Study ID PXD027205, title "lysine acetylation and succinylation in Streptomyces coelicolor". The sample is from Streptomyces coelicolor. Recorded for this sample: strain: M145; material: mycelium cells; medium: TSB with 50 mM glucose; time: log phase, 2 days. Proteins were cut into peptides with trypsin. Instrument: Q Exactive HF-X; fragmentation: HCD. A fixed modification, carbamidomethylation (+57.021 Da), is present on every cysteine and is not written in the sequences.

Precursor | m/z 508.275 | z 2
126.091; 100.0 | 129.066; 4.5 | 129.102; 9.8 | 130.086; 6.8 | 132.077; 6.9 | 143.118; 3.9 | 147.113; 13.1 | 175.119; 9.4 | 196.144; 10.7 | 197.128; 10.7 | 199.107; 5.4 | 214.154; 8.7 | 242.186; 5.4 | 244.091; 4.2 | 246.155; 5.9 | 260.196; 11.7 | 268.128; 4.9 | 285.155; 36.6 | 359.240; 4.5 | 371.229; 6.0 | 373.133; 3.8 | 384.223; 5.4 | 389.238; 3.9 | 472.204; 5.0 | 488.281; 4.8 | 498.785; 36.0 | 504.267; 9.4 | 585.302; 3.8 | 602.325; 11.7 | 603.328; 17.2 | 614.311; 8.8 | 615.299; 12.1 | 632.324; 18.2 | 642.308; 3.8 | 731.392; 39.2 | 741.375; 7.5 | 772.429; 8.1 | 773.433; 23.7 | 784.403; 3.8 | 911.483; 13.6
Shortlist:
#1 NK(ac)VQDELK, 99%
Molecular formula: C43H74N12O16
Monoisotopic mass: 1014.5346 Da
Explained intensity: 60%
Backbone bonds with an ion: 6 of 7
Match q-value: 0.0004
Protein: Clp-family ATP-binding protease (SCO3373, Q9S6T8)
Neutral mass: 1014.535 Da
Order not shown by the fragments: N1-K2
Assigned peaks: imm. K(ac)-NH3 (126.091), y6 (731.392), b2 (285.155), y5 (632.324), y1 (147.113), y5-NH3 (615.299), y2 (260.196), y1-H2O (129.102), y4 (504.267), y5-H2O (614.311), y1-NH3 (130.086), y3-H2O (371.229), b3 (384.223), y2-H2O (242.186), int. VQDE (472.204), b2-NH3 (268.128), imm. K(ac) (143.118), y3 (389.238), int. QDE (373.133)